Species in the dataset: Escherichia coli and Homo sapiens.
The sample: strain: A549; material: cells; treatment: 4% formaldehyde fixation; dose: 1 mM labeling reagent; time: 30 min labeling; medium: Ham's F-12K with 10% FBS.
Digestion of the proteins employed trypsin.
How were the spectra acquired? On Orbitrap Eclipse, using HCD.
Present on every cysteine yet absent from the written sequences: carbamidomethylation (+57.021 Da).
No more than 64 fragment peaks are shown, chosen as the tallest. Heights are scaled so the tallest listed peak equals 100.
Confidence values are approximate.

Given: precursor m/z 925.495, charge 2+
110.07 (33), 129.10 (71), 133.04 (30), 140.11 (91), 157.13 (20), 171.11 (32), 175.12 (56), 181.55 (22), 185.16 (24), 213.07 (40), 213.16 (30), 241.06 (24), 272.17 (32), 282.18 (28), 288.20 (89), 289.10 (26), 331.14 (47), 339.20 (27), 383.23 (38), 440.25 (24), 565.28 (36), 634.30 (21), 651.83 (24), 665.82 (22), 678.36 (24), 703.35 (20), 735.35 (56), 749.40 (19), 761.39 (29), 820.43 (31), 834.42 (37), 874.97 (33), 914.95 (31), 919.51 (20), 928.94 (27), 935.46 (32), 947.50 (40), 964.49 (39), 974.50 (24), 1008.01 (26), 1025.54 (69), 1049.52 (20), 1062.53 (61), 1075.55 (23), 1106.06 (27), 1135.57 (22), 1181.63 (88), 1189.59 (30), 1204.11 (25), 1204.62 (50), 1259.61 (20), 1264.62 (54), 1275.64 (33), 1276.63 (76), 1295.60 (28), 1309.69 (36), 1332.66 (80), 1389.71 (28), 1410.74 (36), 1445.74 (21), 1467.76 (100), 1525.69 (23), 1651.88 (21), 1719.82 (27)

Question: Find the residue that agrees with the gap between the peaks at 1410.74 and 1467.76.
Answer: Between the peaks lies a gap of 57.02, matching glycine (G), for which the residue mass is 57.02.

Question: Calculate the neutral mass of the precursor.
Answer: The calculation (m/z − 1.00728) × 2 returns 1848.975 Da.

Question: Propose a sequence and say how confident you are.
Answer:
1. TPK[Propionyl]GTQGVVTNFEIFR - 0.90

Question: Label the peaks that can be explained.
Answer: {"y13": 1467.76, "y10": 1181.63, "y8": 1025.54, "y1": 175.12, "b3": 383.23, "y12": 1410.74, "y11": 1309.69, "y15++": 874.97, "a2": 171.11, "internal PK[Propionyl]G": 339.20, "b4": 440.25, "y14": 1651.88}